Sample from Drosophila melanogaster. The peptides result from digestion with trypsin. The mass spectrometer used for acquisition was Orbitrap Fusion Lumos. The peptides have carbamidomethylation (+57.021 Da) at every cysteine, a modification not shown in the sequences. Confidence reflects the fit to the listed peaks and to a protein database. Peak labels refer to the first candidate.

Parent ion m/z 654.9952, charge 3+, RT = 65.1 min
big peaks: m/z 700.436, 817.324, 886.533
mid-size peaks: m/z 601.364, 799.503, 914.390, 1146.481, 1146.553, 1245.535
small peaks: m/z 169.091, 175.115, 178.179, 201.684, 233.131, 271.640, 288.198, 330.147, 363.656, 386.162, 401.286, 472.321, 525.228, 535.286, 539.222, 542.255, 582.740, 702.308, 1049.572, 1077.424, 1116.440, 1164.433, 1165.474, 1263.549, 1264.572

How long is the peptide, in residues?
It contains 17 residues.

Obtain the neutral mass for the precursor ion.
The neutral mass is 1961.964 Da, from (m/z − 1.00728) × 3.

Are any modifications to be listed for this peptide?
No, none.

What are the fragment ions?
- 817.324: b7
- 886.533: y8
- 700.436: y6
- 601.364: y5
- 1146.481: b10-H2O
- 914.390: b8
- 799.503: y7
- 1245.535: b11-H2O
- 472.321: y4
- 1077.424: b9
- 1263.549: b11
- 582.740: b10^2+
- 702.308: b6
- 539.222: b9^2+
- 288.198: y2
- 401.286: y3
- 271.640: b5^2+

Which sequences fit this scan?
RPSSNCDPYSVVEAILR
Match confidence: 99%
Next best: none

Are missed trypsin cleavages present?
None were missed.

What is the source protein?
Glutamine synthetase 2 cytoplasmic (Gs2, P20478), residues 347 to 363 (other genes whose proteins hold it: 1).